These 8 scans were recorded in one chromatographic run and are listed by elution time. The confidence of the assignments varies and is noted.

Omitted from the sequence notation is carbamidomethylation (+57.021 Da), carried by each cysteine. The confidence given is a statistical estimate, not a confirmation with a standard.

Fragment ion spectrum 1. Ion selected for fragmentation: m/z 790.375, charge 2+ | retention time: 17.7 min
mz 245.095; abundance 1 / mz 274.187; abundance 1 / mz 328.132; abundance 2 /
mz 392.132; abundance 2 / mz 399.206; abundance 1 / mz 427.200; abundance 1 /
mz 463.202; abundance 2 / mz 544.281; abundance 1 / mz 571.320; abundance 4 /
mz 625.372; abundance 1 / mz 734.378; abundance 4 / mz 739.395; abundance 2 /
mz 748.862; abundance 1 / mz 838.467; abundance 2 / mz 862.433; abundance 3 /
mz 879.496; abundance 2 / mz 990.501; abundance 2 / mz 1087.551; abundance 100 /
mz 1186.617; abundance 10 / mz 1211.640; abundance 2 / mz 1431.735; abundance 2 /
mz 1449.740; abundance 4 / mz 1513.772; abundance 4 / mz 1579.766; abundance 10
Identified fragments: 427.20: y3 +HDR, 990.50: b8
Proposed peptide: M[+15.9949]QLNRAM[+15.9949]IYHDR, toss-up
Apparently also in the isolation window: M[+15.9949]PM[+15.9949]VPQQYPAEVR/2 at m/z 789.37, with 245.10: b2, 274.19: y2, 392.13: b3, 571.32: y5, 1087.55: y9, 1186.62: y10

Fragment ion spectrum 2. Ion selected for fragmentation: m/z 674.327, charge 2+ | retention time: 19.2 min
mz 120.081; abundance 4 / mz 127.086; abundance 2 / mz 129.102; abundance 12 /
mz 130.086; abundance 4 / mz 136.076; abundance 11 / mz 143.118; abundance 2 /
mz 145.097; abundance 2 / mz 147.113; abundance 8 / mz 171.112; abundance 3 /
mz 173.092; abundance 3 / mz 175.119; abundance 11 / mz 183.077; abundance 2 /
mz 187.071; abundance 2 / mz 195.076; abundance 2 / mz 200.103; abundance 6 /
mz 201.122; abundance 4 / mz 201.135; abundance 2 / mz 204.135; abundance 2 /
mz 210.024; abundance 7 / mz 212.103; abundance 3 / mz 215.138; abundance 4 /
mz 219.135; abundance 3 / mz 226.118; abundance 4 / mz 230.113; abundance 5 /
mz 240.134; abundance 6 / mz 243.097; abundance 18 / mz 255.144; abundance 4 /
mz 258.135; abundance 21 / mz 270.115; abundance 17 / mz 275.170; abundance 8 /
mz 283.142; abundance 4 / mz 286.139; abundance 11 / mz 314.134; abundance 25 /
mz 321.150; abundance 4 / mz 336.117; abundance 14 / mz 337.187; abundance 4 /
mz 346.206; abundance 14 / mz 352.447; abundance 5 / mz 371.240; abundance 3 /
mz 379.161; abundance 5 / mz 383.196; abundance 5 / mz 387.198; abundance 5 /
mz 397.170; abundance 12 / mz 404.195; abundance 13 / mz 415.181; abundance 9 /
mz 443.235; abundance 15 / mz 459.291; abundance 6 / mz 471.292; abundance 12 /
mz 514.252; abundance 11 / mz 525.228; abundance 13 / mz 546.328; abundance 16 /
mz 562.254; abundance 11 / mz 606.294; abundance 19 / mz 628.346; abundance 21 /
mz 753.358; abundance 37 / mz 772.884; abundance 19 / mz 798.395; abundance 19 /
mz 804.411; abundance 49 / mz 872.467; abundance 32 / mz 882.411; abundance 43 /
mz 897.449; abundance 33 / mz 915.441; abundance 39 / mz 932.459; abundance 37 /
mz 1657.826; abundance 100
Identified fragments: none made
Proposed peptide: unidentified

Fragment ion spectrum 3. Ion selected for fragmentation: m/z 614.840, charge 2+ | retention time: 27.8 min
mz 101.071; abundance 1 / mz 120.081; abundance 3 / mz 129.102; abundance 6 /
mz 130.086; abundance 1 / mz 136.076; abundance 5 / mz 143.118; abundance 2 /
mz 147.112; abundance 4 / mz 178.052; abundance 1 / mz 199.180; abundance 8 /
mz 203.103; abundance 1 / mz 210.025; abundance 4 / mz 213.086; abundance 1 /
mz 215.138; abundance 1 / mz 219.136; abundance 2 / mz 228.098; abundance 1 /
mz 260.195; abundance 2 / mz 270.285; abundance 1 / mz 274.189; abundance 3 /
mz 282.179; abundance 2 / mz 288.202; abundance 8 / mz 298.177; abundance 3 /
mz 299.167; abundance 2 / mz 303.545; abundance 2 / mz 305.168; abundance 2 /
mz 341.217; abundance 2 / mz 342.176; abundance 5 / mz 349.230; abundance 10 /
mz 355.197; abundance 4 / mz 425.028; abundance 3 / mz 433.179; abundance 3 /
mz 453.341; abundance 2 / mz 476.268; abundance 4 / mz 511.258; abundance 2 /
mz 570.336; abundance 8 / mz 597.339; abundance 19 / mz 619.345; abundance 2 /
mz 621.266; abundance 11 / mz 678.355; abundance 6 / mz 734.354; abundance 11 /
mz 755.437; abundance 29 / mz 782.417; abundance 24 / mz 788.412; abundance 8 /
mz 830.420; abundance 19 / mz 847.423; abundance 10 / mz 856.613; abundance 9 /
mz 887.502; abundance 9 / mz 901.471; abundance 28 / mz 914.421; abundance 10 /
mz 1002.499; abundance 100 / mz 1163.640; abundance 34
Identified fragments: 433.18: y4, 830.42: y7 +IRQ, 901.47: y8 +A, 1002.50: y9 +T, 199.18: a2, 101.07: immonium Q
Proposed peptide: LITAIRQPDMA, toss-up

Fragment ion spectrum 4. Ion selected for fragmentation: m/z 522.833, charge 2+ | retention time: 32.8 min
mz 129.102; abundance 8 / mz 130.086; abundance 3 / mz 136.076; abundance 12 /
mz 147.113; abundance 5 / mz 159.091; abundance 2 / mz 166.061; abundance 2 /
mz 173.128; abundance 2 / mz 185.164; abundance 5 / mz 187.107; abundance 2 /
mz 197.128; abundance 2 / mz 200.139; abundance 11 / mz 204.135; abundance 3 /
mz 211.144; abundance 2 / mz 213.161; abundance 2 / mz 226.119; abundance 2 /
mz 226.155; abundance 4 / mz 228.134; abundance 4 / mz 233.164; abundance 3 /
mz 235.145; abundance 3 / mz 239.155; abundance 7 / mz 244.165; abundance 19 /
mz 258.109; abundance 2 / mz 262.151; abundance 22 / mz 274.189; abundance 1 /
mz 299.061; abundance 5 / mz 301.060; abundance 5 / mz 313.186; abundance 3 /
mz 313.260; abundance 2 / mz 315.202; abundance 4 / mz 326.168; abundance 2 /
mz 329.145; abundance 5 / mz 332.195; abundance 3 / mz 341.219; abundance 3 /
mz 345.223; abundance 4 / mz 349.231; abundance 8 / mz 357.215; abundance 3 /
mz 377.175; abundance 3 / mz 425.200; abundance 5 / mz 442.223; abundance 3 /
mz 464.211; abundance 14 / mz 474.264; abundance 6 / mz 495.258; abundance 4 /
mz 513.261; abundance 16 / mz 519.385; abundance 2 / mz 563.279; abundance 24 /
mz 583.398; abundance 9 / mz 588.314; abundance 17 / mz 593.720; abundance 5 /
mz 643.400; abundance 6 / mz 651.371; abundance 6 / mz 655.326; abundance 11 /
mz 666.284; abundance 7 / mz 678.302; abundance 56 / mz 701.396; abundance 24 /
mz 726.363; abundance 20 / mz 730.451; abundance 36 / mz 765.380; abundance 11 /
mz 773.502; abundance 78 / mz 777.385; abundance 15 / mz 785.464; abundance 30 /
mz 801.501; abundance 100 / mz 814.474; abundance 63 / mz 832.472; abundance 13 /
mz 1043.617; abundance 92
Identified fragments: 147.11: y1 +K, 244.17: y2 +P, 315.20: y3 +A, 583.40: b5, 730.45: b6 +F, 801.50: b7 +A, 129.10: y1-H2O, 130.09: y1-NH3, 226.16: y2-H2O, 357.22: b6-NH3^2, 773.50: a7
Proposed peptide: RLIISFAPK, toss-up

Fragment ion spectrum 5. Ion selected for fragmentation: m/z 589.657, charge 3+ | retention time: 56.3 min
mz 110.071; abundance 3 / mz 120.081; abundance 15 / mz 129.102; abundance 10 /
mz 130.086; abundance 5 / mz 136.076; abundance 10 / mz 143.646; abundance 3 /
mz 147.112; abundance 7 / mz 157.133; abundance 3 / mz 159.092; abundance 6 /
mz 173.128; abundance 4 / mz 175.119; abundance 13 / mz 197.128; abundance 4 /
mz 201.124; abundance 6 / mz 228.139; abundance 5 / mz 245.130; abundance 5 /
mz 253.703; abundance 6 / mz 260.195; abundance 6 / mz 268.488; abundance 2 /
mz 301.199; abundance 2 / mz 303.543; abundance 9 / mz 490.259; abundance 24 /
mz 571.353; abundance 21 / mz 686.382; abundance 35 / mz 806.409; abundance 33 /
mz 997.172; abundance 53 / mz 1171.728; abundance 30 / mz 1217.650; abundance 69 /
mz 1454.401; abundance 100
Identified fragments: none made
Proposed peptide: unidentified

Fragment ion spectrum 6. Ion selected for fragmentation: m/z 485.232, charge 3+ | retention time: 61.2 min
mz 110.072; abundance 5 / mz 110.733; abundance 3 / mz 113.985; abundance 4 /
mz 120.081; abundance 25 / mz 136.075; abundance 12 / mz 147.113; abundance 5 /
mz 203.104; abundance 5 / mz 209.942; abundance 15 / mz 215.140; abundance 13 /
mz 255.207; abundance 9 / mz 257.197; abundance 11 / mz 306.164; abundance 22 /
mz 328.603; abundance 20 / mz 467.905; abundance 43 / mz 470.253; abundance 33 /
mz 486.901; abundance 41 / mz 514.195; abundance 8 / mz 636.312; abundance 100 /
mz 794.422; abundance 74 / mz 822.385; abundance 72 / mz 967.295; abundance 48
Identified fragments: none made
Proposed peptide: not identified

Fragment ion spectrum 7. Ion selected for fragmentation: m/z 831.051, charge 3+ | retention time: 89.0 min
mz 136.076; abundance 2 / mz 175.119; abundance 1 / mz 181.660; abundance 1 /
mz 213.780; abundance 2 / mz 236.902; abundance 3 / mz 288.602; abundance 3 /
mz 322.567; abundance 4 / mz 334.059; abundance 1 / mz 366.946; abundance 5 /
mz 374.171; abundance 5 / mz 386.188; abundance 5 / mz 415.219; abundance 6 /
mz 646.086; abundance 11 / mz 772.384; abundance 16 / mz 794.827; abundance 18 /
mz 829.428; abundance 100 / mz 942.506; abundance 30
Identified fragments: none made
Proposed peptide: unidentified

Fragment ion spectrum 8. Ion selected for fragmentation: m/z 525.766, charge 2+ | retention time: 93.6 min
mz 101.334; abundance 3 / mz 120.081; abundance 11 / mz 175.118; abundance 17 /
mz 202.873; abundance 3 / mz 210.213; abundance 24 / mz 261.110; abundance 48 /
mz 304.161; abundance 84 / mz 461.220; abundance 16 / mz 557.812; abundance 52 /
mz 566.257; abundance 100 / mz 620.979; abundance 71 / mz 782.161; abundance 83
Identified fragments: 175.12: y1 +R, 304.16: y2 +E, 566.26: y4 +FD, 120.08: immonium F
Proposed peptide: [-17.0265]-QFLLFDER, likely

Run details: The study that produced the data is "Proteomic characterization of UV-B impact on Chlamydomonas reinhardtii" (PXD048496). The sample was sourced from Chlamydomonas reinhardtii. Sample conditions: material: cells, membrane-enriched pellet; treatment: UV-B; time: 16 h; medium: High Salt Medium. enzyme=trypsin. Data were collected on Q Exactive HF.